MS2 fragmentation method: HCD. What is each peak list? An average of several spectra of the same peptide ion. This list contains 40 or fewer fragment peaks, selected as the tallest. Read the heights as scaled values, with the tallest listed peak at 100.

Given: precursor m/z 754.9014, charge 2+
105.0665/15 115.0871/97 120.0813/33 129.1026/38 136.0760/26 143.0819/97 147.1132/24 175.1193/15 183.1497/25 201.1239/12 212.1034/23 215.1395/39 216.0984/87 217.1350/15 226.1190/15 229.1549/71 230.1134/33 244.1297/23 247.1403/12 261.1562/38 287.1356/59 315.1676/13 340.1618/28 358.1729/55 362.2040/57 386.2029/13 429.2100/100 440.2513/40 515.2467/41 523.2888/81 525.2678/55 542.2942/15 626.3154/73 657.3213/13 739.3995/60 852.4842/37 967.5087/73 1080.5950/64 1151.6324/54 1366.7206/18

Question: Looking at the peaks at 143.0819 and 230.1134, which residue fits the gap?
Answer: The gap amounts to 87.0315; the matching residue is serine (S) at residue mass 87.0320.

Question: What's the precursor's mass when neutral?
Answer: It is 1507.788 Da, since (m/z − 1.00728) × 2 gives that value.

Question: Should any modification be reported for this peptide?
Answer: Yes. What should be reported: carbamylation on the N-terminus.

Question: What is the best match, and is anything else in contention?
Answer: [Carbamyl]-VSQALDILTYTNK (99%)

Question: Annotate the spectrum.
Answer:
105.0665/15[?] 115.0871/97[a1+] 120.0813/33[?] 129.1026/38[y1-H2O+] 136.0760/26[Y immonium] 143.0819/97[b1+] 147.1132/24[y1+] 175.1193/15[?] 183.1497/25[?] 201.1239/12[?] 212.1034/23[b2-H2O+] 215.1395/39[internal LT] 216.0984/87[internal SQ] 217.1350/15[?] 226.1190/15[?] 229.1549/71[?] 230.1134/33[b2+] 244.1297/23[y2-NH3+] 247.1403/12[?] 261.1562/38[y2+] 287.1356/59[internal SQA] 315.1676/13[?] 340.1618/28[b3-H2O+] 358.1729/55[b3+] 362.2040/57[y3+] 386.2029/13[?] 429.2100/100[b4+] 440.2513/40[?] 515.2467/41[?] 523.2888/81[?] 525.2678/55[y4+] 542.2942/15[b5+] 626.3154/73[y5+] 657.3213/13[b6+] 739.3995/60[y6+] 852.4842/37[y7+] 967.5087/73[y8+] 1080.5950/64[y9+] 1151.6324/54[y10+] 1366.7206/18[y12+]

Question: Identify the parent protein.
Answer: Large ribosomal subunit protein uL22 (rplV, P61175), residues 29 to 41.

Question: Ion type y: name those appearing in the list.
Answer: y1, y2, y3, y4, y5, y6, y7, y8, y9, y10 and y12.

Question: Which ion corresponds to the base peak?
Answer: The ion b4+ gives the peak at m/z 429.2100; it corresponds to the first 4 residues (VSQA), charge 1+.

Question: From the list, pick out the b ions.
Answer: b1, b2, b3, b4, b5 and b6.